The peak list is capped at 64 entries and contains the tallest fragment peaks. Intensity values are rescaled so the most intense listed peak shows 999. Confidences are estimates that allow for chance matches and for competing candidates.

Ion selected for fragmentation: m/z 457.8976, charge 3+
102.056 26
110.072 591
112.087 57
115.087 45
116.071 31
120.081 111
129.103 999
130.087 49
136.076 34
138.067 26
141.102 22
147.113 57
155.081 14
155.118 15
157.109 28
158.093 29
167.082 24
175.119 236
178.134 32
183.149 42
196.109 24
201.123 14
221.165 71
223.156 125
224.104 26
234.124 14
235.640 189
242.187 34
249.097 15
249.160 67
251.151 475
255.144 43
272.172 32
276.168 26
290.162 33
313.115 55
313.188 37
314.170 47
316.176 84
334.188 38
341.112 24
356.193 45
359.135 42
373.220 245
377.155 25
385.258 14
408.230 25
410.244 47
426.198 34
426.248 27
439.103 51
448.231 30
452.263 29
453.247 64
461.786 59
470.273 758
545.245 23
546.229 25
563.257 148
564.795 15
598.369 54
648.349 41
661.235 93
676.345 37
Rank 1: HLT[+79.9663]NDLKPPTR - 0.99
Modifications: phosphorylation on T3; Molecular formula: C56H95N18O20P; Monoisotopic mass: 1370.6708 Da; Mass error: +0.1 ppm; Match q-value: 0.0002; Organism: Neurospora crassa; Neutral mass: 1370.671 Da
Labelled peaks:
ion	m/z
y1	175.119
y2	276.168
y3	373.220
y4	470.273
y4 2+	235.640
y5	598.369
b2	251.151
b5	661.235
y1-H2O	157.109
y1-NH3	158.093
y3-NH3	356.193
y4-H2O	452.263
y4-NH3	453.247
b3-H3PO4	334.188
b4-H3PO4	448.231
b5-H3PO4	563.257
b6-H3PO4	676.345
a2	223.156
internal LK	242.187
H immonium	110.072
R-NH3 immonium	112.087

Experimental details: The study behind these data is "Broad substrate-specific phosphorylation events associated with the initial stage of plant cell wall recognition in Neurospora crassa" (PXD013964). This one is from Neurospora crassa. Sample details: strain: FGSC 2489; genotype: wild type; medium: Vogel's salts, pre-grown on 2% sucrose; treatment: D-galacturonic acid + L-rhamnose; dose: 1 mM each; time: 2 minute; extract: IMAC phosphopeptide enrichment. Cleaved with trypsin. The measurements were made on Q Exactive.